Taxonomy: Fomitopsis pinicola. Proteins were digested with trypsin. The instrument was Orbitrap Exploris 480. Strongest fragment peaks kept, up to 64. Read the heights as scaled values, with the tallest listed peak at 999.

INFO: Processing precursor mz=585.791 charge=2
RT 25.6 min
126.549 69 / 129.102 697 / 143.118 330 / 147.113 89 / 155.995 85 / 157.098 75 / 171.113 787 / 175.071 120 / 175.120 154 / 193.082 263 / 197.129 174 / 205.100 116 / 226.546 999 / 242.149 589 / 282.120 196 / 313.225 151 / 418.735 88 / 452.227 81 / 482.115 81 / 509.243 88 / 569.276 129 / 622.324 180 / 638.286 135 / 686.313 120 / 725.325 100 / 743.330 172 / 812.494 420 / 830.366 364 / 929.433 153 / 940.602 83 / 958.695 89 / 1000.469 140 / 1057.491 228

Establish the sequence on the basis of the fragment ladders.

The precursor ion at m/z 585.791 carries charge 2+, so its neutral mass is 1169.567 Da.

In the y series, reading runs from the C-terminus and begins at water plus a proton (19.018):
y2 193.082: +174.064 = maybe S + S
y? 686.313: +493.231 = a stretch of undetermined residues
y? 743.330: +57.017 = G
y? 830.366: +87.036 = S
y? 929.433: +99.067 = V
y? 1000.469: +71.036 = A
y? 1057.491: +57.022 = G
Going from the last y ion to the whole peptide (MH+): 113.08 = L/I

With a proton (1.007) as the starting point, the b ladder from the N-terminus reads:
b2 171.113: +170.106 = a gap that could be A + V, or G + L/I
b3 242.149: +71.036 = A
b? 622.324: +380.175 = a stretch of undetermined residues

From b 622.324, y 686.313 and the neutral mass: 137.05 = H
From b 622.324, y 193.082 and the neutral mass: 356.18 = a stretch of undetermined residues

Together the steps give LGAVSGH<gap 356.18><gap 174.064>, with each open stretch written as its mass. L = Leu or Ile.

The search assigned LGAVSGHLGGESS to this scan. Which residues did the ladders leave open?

Gap 356.18 -> LGGE (356.170)
Gap 174.064 -> SS (174.064)
The whole peptide comes to 1169.568 Da, against 1169.567 measured.

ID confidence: confident, 99%
Annotation: 143.118 (a2), 171.113 (b2), 175.071 (y2-H2O), 193.082 (y2), 242.149 (b3), 282.120 (internal SGH), 622.324 (b7), 686.313 (y7), 725.325 (y8-H2O), 743.330 (y8), 830.366 (y9), 929.433 (y10), 1000.469 (y11), 1057.491 (y12)